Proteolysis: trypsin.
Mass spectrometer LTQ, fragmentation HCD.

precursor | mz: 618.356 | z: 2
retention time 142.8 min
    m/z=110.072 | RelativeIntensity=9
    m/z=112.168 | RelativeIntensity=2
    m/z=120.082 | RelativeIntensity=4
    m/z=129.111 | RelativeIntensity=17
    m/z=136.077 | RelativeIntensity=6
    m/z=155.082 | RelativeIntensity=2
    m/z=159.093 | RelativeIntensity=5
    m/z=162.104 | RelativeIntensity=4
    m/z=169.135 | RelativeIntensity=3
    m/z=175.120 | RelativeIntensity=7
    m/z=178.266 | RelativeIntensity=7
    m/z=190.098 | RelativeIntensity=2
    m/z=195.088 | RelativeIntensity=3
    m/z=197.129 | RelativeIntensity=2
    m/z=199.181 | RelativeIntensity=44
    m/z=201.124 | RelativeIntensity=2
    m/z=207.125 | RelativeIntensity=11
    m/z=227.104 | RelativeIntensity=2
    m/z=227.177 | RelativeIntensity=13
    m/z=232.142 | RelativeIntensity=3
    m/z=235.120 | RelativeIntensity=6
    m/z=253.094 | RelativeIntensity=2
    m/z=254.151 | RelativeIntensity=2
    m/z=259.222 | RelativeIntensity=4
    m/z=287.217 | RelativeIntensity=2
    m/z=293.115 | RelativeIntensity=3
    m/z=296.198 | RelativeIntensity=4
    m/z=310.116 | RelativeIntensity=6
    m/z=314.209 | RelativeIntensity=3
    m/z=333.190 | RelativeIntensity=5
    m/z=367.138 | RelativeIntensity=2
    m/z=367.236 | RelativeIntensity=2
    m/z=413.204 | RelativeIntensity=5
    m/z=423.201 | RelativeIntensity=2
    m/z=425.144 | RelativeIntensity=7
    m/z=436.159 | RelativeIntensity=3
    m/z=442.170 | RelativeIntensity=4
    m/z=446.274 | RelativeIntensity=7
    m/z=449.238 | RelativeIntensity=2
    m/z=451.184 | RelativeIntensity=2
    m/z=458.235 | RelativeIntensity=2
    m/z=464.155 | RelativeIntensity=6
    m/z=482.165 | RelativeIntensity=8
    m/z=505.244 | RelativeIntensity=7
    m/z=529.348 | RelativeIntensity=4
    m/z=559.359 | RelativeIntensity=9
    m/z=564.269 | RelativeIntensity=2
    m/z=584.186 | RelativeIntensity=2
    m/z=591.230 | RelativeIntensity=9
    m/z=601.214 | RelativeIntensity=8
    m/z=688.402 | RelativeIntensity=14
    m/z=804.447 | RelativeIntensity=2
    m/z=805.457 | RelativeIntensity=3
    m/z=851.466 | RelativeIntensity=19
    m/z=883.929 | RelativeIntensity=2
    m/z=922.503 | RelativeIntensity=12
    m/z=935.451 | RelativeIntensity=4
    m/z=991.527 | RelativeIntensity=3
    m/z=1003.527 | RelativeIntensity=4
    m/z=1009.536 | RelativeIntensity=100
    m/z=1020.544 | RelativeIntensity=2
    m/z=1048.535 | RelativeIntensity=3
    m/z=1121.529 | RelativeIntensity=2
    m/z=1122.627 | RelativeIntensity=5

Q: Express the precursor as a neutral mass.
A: Applying (m/z − 1.00728) × 2 yields 1234.697 Da.

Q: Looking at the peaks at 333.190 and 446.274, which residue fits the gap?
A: A residue mass of 113.084, that of leucine or isoleucine (L/I), matches the observed gap of 113.084.

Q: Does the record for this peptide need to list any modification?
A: No, none to report.

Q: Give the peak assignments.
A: 175.12 is y1+ | 232.14 is y2+ | 333.19 is y3+ | 446.27 is y4+ | 559.36 is y5+ | 688.40 is y6+ | 851.47 is y7+ | 922.50 is y8+ | 1009.54 is y9+ | 1122.63 is y10+ | 227.18 is b2+ | 314.21 is b3+ | 991.53 is y9-H2O+ | 296.20 is b3-H2O+ | 367.24 is b4-H2O+ | 199.18 is a2+ | 201.12 is IS internal | 293.12 is YE internal | 451.18 is SAYE internal | 136.08 is imm. Y

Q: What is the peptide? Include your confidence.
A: IISAYEILTGR
Conf.: 99%